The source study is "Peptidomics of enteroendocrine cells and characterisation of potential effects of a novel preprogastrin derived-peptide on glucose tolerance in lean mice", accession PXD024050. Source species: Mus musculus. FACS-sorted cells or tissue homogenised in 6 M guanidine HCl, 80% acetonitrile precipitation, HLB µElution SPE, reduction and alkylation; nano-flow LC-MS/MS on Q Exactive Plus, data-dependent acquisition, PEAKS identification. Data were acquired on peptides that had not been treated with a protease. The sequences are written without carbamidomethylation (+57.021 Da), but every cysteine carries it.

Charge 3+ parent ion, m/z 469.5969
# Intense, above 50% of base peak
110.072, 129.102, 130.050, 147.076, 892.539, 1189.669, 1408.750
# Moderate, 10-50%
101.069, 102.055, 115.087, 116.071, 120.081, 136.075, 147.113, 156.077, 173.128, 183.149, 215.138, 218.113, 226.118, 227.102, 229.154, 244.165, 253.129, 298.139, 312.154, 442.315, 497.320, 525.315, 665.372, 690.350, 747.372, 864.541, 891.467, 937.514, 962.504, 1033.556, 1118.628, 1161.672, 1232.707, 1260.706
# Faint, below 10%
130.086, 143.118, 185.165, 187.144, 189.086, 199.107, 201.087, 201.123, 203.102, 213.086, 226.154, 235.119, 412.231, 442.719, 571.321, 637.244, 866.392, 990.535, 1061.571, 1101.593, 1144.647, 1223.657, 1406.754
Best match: KVASRPGPVPEAAQ (fairly high, 90%)
PTMs: none; Chemical formula: C61H103N19O19; Precursor mass error: +0.8 ppm; Share of listed intensity explained: 39%; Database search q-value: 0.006; Organism: Mus musculus; Observed mass: 1405.769 Da
Matched peaks: 147.08 is y1; 130.05 is y1-NH3; 892.54 is b9; 1189.67 is b12; 1118.63 is b11; 525.32 is b5-NH3; 864.54 is a9; 1161.67 is a12; 298.14 is internal PEA; 1232.71 is a13; 1260.71 is b13; 218.11 is y2; 102.06 is E immonium; 201.09 is y2-NH3; 412.23 is internal ASRP